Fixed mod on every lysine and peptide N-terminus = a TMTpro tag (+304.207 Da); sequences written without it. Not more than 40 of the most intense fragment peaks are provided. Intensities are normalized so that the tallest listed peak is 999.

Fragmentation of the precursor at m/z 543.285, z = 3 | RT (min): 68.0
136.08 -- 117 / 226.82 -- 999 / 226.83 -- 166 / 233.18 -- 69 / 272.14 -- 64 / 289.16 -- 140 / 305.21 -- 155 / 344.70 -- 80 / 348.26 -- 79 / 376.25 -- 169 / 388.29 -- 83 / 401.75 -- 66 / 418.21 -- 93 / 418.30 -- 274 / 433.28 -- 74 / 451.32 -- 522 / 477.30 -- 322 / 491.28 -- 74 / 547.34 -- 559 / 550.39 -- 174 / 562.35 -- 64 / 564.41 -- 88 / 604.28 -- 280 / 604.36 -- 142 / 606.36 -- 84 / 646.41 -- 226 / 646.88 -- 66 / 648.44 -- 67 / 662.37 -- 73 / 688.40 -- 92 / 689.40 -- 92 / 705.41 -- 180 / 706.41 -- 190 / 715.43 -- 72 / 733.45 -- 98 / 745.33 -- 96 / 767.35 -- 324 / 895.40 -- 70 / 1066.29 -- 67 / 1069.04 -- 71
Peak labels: y2 289.16, y3 418.21, y4 604.28, y5 767.35, y6 895.40, b1 418.30, b2 547.34, b3 646.41, b4 733.45, y2-17 272.14, b4-18 715.43, Imm-Y 136.08, intact tag 305.21
Likeliest peptide: IEVSQYWENR [99%]
Chemical formula: C67[13C]7H111N17[15N]2O22
Calculated monoisotopic mass: 1626.8327 Da
Explained intensity: 37%
Bonds covered: 8 of 9
Protein match: Secreted trypsin-like serine protease (Bd3481, Q6MHQ9)
Location: 142-151
Protein's organism: Bdellovibrio bacteriovorus
Residues the ladder does not order: N9-R10

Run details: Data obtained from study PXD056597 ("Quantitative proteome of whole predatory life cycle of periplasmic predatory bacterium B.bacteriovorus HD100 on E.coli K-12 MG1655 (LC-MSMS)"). The sample was sourced from Bdellovibrio bacteriovorus HD100. Sample conditions: strain: HD100 and K-12 MG1655; material: cell pellet; genotype: wild type; medium: Ca/HEPES buffer. Digest: trypsin. Note that the instrument was Orbitrap Fusion Lumos.